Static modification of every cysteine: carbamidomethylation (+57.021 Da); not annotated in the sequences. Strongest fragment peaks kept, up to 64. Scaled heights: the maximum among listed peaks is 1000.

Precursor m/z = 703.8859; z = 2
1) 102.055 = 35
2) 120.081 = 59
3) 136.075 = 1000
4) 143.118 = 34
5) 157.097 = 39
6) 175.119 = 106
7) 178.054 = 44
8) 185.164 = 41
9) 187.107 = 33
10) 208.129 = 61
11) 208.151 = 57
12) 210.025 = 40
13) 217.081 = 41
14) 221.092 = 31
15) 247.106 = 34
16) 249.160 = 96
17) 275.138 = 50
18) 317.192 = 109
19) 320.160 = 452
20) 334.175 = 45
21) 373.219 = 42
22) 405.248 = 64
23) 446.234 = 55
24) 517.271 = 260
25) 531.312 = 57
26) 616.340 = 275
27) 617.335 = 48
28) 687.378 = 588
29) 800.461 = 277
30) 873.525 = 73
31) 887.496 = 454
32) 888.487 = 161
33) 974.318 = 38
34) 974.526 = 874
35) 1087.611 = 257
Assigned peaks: 175.119 y1 +R, 317.192 y3 +AA, 446.234 y4 +E, 517.271 y5 +A, 616.340 y6 +V, 687.378 y7 +A, 800.461 y8 +L, 887.496 y9 +S, 974.526 y10 +S, 1087.611 y11 +L, 157.097 b2 +VG, 320.160 b3 +Y, 221.092 internal GY, 334.175 internal GYL, 102.055 Imm-E, 136.075 Imm-Y
Peptide candidates: {"VGYLSSLAVAEAAR": "confident"}
Modifications: none; Molecular formula: C62H103N17O20; Monoisotopic mass: 1405.7565 Da; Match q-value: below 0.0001; Organism: Amycolatopsis mediterranei; Neutral mass: 1405.757 Da; Residues whose order the peaks leave open: V1-G2

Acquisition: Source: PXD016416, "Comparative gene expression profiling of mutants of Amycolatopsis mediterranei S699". The sample analysed here came from Amycolatopsis mediterranei S699. Conditions of this sample: material: cells. Protease for the digest: trypsin. Data were collected on Q Exactive.